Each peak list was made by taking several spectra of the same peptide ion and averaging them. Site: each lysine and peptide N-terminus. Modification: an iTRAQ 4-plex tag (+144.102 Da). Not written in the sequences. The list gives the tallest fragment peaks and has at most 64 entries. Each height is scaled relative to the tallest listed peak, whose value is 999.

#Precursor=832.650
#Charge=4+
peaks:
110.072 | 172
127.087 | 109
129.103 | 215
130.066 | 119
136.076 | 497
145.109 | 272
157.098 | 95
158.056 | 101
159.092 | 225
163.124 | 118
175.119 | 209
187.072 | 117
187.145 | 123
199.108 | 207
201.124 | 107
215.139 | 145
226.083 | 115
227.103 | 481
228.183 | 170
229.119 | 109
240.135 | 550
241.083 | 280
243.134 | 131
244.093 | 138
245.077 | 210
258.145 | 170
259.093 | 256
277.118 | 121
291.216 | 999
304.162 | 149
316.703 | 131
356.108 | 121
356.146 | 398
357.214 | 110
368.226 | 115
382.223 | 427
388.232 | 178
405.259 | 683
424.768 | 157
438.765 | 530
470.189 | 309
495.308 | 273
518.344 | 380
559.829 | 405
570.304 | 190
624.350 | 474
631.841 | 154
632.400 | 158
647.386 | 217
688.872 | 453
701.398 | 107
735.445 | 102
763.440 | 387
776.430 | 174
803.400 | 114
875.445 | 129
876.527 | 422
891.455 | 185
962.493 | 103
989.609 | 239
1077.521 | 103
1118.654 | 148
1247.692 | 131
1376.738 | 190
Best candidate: KSQMILEEEPEENFEEDADEELNK
Estimated confidence: 0.99
Formula: C133[13C]9H223N32[15N]3O54S | Calculated monoisotopic mass: 3326.5713 Da | Order taken from the database: K1-Q3, P10-E16
Fragment ions: whole tag = 145.11, int(DA) = 187.07, int(EP-28) = 199.11, int(LE-28) = 215.14, int(EN-18) = 226.08, int(EP) = 227.10, int(EE-18) = 241.08, int(LE) = 243.13, int(EN) = 244.09, int(ED) = 245.08, int(EE) = 259.09, int(FE) = 277.12, y1 = 291.22, b3^2 = 316.70, int(EEP) = 356.15, b4^2 = 382.22, y2-17 = 388.23, y2 = 405.26, b5^2 = 438.77, int(PEEN) = 470.19, b6^2 = 495.31, y3 = 518.34, b7^2 = 559.83, b8^2 = 624.35, b3 = 632.40, y4 = 647.39, b9^2 = 688.87, a4 = 735.45, b4 = 763.44, y5 = 776.43, b5 = 876.53, y6 = 891.46, y7 = 962.49, b6 = 989.61, y8 = 1077.52, b7 = 1118.65, b8 = 1247.69, b9 = 1376.74

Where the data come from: The sample was taken from Plasmodium falciparum. The peptide ions were fragmented by HCD.